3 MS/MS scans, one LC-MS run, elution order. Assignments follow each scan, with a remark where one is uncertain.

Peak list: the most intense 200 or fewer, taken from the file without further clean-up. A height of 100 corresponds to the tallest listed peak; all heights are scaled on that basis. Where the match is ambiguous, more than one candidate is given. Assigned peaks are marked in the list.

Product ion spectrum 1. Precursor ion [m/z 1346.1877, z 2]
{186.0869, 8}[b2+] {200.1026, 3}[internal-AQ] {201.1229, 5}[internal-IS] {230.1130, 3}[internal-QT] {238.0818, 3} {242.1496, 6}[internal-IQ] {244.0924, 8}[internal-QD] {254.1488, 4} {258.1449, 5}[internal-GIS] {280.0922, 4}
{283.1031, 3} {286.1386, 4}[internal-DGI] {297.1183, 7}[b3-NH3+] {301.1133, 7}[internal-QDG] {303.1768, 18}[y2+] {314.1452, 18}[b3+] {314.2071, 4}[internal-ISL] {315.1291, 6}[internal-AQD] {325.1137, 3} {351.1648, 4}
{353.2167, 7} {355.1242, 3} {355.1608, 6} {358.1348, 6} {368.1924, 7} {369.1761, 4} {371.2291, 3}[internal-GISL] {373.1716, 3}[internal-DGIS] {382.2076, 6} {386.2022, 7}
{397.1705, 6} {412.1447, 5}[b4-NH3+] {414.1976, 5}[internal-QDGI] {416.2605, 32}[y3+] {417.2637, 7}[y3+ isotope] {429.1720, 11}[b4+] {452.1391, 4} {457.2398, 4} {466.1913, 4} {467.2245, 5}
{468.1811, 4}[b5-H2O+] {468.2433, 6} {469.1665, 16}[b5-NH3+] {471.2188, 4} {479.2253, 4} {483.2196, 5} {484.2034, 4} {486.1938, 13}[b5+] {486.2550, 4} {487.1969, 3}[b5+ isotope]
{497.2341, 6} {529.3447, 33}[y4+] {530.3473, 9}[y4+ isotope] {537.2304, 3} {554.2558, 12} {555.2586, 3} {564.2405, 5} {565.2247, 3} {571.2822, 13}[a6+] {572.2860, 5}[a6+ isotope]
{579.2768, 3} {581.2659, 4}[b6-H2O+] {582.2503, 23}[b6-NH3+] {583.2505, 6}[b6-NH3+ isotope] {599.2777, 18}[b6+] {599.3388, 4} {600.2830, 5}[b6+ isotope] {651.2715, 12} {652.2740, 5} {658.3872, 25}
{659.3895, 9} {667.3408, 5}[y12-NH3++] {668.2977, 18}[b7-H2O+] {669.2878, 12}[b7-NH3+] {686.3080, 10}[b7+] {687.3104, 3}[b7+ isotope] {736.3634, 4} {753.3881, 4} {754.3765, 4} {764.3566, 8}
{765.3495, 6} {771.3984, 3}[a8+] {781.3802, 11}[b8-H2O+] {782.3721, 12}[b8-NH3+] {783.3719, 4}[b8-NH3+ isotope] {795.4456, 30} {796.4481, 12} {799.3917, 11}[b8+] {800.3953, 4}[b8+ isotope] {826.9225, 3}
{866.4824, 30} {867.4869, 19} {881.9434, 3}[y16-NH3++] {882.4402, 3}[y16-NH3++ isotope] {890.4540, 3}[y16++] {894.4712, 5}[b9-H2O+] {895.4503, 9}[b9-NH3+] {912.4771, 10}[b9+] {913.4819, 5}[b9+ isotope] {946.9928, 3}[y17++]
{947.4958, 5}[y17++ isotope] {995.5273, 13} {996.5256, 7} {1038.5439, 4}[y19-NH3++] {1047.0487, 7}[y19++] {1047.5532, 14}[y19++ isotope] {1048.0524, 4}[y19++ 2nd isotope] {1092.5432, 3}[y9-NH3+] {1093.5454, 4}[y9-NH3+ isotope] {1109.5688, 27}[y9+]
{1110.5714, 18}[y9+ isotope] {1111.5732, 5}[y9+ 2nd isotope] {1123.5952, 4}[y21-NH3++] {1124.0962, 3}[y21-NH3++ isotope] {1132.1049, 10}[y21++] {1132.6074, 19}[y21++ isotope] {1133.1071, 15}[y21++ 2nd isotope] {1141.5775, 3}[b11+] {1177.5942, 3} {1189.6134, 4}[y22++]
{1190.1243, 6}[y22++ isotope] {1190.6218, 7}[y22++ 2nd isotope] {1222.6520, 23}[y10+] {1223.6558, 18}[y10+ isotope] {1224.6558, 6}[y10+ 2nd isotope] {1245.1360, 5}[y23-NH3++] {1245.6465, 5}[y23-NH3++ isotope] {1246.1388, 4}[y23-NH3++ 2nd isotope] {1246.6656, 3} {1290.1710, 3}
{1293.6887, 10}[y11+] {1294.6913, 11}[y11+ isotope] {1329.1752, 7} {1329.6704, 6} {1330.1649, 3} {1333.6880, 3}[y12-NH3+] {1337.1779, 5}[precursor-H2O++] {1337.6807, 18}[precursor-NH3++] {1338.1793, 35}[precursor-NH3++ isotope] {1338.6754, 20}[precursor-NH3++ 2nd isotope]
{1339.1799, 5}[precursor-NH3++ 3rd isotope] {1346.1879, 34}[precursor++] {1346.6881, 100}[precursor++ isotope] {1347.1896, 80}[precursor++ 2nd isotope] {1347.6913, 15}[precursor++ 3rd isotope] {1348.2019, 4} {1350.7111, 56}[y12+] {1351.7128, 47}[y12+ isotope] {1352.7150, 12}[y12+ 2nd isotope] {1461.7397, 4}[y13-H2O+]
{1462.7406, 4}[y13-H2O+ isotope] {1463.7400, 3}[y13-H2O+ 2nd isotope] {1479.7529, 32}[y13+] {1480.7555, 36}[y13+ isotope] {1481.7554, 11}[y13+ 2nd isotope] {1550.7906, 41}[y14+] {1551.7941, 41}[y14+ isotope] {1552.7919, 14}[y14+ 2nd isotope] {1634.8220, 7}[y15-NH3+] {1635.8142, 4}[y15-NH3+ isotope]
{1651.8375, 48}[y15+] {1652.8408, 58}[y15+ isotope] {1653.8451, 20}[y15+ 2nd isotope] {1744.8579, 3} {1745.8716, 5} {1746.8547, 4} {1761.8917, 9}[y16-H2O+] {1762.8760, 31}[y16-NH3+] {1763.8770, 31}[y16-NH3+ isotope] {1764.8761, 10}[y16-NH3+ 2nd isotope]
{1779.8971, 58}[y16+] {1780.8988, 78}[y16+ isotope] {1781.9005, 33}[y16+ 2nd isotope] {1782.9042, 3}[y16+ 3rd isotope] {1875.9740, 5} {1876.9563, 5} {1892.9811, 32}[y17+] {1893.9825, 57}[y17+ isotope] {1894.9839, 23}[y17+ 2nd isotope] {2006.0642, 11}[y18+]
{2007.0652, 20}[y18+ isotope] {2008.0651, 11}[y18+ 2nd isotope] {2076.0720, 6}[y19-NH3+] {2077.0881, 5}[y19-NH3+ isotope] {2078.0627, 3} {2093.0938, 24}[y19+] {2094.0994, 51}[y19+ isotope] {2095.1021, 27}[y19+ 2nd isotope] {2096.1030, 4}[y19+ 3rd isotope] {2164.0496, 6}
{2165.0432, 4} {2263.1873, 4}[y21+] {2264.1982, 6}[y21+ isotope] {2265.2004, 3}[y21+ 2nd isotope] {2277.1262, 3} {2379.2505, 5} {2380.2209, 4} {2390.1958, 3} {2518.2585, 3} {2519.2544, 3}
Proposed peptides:
1. NAQDGISLIQTAEGALDEAH(cam)AILQR [0.55]
2. NAQDGISLIQTAEGALD(cam)EAHAILQR [0.10]
3. NAQDGISLIQTAEGALDE(cam)AHAILQR [0.10]
The doubt is over which residue is modified.

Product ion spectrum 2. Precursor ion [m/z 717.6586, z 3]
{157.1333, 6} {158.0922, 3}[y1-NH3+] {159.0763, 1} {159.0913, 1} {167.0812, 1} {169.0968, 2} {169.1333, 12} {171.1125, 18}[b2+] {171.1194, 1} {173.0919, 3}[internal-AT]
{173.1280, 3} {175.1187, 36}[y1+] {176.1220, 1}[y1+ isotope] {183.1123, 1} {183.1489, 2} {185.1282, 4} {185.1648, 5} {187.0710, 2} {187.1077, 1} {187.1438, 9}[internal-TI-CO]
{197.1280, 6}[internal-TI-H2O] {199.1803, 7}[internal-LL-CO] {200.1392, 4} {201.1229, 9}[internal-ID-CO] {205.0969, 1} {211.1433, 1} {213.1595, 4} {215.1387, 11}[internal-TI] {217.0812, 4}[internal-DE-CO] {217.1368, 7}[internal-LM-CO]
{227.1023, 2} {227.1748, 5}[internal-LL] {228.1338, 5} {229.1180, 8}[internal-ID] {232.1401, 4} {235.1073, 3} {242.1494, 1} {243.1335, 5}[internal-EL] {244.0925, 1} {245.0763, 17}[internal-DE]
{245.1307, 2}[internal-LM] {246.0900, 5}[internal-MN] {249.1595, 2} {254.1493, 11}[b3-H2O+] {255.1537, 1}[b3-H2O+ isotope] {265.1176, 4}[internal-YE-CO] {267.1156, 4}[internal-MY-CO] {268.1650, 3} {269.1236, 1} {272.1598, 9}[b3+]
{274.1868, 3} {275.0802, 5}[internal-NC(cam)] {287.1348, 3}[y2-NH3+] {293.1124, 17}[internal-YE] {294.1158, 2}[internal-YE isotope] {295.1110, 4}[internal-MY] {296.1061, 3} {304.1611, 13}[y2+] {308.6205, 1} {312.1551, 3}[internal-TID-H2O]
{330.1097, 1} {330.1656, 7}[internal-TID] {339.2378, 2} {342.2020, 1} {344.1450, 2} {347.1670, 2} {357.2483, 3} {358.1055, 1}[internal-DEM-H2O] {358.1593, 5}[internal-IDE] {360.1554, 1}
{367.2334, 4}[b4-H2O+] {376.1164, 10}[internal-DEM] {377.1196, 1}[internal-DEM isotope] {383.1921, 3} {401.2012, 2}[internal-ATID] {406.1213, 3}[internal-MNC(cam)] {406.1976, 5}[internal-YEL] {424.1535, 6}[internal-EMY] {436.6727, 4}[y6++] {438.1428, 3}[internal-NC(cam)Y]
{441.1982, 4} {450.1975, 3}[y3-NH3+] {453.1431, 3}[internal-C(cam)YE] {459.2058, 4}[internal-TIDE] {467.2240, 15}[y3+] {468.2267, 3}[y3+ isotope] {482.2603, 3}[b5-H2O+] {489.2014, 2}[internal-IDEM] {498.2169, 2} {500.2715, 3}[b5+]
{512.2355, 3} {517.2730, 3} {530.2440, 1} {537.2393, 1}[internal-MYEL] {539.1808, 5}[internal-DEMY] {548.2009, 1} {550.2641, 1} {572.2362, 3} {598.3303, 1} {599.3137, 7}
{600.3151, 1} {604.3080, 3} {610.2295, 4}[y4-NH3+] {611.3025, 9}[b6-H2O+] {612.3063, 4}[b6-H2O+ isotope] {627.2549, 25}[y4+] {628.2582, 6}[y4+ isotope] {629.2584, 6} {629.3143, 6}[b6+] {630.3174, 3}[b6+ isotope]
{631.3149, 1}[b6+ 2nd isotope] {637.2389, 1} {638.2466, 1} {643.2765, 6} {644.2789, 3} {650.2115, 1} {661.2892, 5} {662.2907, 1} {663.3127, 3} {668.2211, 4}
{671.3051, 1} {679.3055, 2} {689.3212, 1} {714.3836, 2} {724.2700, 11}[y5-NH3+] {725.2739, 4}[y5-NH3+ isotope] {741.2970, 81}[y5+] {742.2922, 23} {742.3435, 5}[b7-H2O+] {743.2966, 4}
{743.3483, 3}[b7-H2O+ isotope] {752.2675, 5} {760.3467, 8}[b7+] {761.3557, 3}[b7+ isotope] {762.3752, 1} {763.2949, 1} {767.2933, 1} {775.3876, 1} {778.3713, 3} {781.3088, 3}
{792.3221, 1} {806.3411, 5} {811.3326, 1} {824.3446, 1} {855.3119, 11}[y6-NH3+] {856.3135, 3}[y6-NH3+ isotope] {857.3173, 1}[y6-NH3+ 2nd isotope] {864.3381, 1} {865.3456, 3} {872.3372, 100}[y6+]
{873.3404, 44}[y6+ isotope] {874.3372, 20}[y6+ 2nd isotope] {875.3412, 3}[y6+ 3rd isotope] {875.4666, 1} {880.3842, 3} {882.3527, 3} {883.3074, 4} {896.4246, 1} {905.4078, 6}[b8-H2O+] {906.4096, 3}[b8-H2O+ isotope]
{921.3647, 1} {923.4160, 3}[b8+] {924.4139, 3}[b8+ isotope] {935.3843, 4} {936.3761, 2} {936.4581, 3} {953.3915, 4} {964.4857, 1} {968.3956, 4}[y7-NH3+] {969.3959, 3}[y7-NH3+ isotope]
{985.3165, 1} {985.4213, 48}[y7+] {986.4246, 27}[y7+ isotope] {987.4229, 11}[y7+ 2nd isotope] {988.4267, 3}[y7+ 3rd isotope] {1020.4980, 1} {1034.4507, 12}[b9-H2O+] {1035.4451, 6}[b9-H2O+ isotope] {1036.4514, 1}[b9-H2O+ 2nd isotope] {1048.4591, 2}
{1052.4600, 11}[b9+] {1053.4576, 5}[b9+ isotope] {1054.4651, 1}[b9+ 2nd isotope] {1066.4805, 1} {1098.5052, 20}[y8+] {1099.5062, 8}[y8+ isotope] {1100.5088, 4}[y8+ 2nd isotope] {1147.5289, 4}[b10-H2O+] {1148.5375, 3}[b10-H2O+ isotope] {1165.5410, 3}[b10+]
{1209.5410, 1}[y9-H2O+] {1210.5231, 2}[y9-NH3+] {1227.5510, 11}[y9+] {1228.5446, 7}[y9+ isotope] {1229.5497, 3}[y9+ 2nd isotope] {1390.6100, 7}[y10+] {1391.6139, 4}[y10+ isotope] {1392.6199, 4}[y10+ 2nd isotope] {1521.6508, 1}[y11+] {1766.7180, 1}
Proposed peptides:
1. VATIDEMYELLMNC(cam)YER picked at isotope +1 [0.99]
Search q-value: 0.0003
Residues the ladder does not order: V1-A2, I4-D5

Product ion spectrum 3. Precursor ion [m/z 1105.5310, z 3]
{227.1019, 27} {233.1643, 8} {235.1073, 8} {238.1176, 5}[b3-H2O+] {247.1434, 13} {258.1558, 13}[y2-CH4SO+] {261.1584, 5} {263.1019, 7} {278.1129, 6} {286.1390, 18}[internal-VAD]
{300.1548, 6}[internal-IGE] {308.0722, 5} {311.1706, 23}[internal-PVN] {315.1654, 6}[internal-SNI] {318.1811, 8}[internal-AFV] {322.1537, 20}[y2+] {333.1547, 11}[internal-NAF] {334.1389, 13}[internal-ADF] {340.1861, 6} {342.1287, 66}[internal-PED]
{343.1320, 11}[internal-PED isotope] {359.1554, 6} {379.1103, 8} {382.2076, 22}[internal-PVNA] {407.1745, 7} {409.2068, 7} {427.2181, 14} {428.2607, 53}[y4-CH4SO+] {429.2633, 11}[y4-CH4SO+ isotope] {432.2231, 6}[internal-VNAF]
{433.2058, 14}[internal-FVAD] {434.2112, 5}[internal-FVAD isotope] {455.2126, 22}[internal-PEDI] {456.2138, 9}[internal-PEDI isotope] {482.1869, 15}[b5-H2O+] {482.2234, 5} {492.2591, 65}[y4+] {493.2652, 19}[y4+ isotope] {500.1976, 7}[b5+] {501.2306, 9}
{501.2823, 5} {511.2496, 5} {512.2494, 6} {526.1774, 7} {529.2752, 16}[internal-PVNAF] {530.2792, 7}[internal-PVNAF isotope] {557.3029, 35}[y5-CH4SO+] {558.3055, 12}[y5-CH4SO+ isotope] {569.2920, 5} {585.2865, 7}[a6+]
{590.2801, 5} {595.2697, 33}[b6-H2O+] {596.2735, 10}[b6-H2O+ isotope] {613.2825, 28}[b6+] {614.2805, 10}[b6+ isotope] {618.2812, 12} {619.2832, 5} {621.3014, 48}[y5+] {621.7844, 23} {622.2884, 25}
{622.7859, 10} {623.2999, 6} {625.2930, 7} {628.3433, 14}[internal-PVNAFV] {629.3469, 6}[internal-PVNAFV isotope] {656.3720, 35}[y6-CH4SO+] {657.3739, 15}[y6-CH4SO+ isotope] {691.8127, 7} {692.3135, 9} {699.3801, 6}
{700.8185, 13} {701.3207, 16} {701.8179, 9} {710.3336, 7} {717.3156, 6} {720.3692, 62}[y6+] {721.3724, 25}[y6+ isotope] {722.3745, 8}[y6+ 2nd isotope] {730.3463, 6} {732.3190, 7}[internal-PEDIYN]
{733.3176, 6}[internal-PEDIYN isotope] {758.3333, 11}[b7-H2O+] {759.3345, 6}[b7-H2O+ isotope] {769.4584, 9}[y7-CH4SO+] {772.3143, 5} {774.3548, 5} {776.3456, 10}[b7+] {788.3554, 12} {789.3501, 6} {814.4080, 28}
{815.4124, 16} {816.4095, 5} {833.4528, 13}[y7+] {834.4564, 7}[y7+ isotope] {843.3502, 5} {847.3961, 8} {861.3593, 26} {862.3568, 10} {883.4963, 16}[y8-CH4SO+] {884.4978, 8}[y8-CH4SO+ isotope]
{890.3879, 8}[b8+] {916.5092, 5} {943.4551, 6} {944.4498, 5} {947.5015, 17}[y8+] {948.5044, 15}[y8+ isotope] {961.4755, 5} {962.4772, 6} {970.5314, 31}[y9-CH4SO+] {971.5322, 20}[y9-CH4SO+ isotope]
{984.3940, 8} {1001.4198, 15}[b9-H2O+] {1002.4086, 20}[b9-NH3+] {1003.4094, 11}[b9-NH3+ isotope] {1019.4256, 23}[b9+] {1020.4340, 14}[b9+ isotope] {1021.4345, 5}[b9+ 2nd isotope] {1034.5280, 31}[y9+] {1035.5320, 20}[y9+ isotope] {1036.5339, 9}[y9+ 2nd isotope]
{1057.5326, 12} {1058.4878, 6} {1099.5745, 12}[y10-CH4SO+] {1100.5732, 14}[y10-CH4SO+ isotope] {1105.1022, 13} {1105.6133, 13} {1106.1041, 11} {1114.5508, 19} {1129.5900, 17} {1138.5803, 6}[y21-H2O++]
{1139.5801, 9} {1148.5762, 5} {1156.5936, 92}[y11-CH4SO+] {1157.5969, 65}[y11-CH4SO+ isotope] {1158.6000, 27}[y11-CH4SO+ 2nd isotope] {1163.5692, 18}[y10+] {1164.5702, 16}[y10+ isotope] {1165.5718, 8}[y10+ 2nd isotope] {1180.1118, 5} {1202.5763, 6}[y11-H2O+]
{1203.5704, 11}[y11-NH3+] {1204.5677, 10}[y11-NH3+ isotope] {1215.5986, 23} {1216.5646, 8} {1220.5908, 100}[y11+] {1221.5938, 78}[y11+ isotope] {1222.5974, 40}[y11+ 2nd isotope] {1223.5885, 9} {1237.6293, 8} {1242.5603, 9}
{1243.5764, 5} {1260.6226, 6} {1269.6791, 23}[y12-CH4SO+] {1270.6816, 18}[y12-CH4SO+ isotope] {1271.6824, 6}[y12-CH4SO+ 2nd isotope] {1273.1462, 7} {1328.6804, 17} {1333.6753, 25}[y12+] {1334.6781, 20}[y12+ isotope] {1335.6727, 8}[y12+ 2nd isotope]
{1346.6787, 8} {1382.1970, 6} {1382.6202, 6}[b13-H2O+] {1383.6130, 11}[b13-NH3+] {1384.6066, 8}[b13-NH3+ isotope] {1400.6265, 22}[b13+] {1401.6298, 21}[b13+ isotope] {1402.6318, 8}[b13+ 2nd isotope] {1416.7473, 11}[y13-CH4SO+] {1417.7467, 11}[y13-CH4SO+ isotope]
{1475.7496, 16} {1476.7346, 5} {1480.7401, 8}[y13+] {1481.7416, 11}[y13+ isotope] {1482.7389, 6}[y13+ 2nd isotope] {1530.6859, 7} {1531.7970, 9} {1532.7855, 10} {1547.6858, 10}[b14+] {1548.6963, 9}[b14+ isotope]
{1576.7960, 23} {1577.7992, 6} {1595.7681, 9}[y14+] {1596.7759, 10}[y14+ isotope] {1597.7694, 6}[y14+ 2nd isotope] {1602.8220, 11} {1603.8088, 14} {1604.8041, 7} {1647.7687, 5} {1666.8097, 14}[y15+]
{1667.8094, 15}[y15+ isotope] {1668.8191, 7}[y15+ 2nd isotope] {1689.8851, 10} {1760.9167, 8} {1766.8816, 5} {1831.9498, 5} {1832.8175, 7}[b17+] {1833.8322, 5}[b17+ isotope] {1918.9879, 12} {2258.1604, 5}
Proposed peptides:
1. GTPEDIYNEPVNAFVADFIGESNIVEGIM(ox)R picked at isotope +2 [0.99]
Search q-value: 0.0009
Residues the ladder does not order: G1-D5, P10-A13, G27-I28, M29-R30

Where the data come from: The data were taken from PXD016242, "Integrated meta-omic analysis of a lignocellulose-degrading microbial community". Recorded for this sample: organism: SEM1b microbial consortium (Ruminiclostridium thermocellum, Coprothermobacter proteolyticus, Methanothermobacter thermautotrophicus and others); material: cells from culture; medium: spruce cellulose medium; time: 18 h. Proteolysis was carried out with trypsin. Mass spectrometer: Q Exactive. Fragmentation method: HCD.